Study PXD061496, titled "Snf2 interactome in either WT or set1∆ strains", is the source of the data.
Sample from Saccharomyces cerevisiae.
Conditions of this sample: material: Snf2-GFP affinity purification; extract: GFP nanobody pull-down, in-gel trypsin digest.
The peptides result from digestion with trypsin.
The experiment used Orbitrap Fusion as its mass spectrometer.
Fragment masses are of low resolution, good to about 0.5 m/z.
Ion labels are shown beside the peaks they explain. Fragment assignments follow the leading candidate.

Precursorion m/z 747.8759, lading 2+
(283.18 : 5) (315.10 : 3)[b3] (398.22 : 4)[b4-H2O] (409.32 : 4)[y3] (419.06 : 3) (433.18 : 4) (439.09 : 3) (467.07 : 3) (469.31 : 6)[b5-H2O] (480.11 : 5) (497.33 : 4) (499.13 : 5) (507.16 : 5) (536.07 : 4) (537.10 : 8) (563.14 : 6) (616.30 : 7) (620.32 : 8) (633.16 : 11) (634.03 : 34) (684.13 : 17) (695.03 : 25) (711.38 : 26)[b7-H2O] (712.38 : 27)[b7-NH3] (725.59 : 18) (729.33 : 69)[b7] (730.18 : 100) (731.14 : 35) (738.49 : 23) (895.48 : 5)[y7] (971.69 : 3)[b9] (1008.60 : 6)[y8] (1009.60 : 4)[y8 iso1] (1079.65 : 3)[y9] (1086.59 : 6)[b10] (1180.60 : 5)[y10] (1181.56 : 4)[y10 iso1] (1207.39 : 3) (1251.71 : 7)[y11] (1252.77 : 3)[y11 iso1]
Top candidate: [+57.0215]-SVATAIENKDFDK [70%]